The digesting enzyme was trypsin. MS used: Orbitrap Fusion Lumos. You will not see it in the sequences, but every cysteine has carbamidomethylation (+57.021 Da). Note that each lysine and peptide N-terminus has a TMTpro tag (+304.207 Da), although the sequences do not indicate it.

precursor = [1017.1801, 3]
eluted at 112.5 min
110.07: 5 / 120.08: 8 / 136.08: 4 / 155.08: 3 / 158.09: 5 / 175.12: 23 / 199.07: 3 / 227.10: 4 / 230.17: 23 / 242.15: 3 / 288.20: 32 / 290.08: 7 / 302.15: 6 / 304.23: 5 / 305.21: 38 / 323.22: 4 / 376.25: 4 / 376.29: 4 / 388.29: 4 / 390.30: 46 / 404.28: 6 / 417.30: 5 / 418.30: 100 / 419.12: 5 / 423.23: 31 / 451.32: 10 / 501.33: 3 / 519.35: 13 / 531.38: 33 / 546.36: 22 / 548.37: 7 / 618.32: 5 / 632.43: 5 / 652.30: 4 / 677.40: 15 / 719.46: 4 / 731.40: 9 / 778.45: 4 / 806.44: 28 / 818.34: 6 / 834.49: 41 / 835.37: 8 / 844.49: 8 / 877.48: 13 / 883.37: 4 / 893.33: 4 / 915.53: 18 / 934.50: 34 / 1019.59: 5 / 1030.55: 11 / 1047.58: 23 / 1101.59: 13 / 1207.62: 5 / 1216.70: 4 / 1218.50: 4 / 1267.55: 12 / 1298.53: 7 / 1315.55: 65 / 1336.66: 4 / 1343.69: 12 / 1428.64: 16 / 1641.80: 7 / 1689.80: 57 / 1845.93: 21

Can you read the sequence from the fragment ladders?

The precursor at m/z 1017.1801 with charge 3+ has a neutral mass of 3048.518 Da.

In the y series, reading runs from the C-terminus and begins at water plus a proton (19.018):
y1 175.12: +156.10 = R
y2 288.20: +113.08 = L/I
y? 618.32: +330.12 = residues not identified by this step
y? 731.40: +113.08 = L/I
y? 844.49: +113.09 = L/I
y? 915.53: +71.04 = A
y? 1030.55: +115.02 = D
y? 1101.59: +71.04 = A
y? 1343.69: +242.10 = possibly N + Q
Mass difference, last y ion to MH+: 1705.84 = residues not identified by this step

b series from the N-terminal end, starting value H+ (1.007):
b1 418.30: +417.29 = L/I with the terminal +304.21
b2 546.36: +128.06 = Q
b3 677.40: +131.04 = M
b4 806.44: +129.04 = E
b5 877.48: +71.04 = A
b6 934.50: +57.02 = G
b7 1047.58: +113.08 = L/I
b8 1207.62: +160.04 = C(+57.02)
b9 1336.66: +129.04 = E

From b 1336.66, y 1343.69 and the neutral mass: 370.18 = residues not identified by this step

Combined: LQMEAGLCE{370.18}{242.10}ADALL{330.12}LR. These steps give only the mass of each gap. Any L could be I.

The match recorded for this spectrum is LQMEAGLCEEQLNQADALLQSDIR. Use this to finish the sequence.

Gap 370.18 -> EQL (370.185)
Gap 242.10 -> NQ (242.102)
Gap 330.12 -> QSD (330.118)
Whole peptide: calculated 3048.518 Da, measured 3048.518.

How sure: confident
Annotated peaks: 158.09 is y1-NH3, 175.12 is y1, 242.15 is QL internal, 288.20 is y2, 290.08 is CE internal, 305.21 is whole tag, 390.30 is a1, 418.30 is b1, 419.12 is CEE internal, 546.36 is b2, 618.32 is y5, 677.40 is b3, 731.40 is y6, 778.45 is a4, 806.44 is b4, 844.49 is y7, 877.48 is b5, 915.53 is y8, 934.50 is b6, 1019.59 is a7, 1030.55 is y9, 1047.58 is b7, 1101.59 is y10, 1207.62 is b8, 1336.66 is b9, 1343.69 is y12, 1689.80 is b12-NH3